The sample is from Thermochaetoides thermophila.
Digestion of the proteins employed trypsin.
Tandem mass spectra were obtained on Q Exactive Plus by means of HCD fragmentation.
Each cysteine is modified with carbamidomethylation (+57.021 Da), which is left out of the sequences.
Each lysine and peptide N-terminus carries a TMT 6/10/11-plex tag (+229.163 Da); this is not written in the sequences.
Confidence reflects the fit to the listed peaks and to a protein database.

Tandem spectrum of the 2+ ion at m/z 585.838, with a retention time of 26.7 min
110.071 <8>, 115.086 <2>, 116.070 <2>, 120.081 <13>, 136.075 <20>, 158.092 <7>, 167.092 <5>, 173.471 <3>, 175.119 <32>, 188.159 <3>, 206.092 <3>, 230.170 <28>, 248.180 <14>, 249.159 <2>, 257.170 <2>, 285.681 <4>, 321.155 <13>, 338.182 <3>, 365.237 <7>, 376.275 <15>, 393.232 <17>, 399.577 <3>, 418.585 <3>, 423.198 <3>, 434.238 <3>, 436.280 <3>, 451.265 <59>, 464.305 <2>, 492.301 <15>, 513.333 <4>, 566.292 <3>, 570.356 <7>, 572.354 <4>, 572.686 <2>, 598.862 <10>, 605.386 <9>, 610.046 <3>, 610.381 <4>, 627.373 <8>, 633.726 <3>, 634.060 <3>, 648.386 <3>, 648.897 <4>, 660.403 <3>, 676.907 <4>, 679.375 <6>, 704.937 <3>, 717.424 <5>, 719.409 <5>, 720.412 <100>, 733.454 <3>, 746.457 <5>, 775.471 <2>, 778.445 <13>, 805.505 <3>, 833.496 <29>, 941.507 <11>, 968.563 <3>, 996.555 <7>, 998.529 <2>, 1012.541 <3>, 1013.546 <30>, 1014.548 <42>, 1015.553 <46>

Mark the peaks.
136.075 = Y immonium, 158.092 = y(1)-17, 175.119 = y(1), 230.170 = whole tag, 321.155 = y(2)-17, 338.182 = y(2), 365.237 = a(1), 393.232 = b(1), 434.238 = y(3)-17, 451.265 = y(3), 464.305 = a(2), 492.301 = b(2), 566.292 = y(4), 605.386 = b(3), 679.375 = y(5), 720.412 = b(4), 778.445 = y(6), 805.505 = a(5), 833.496 = b(5), 968.563 = a(6), 996.555 = b(6)

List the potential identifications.
YVLDLYR - 0.99

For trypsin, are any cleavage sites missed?
Zero missed sites.

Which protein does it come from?
Clustered mitochondria protein homolog (CLU1, G0S6Y4, Chaetomium thermophilum), residues 546 to 552.

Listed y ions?
y1, y2, y3, y4, y5 and y6.

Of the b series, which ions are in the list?
b1, b2, b3, b4, b5 and b6.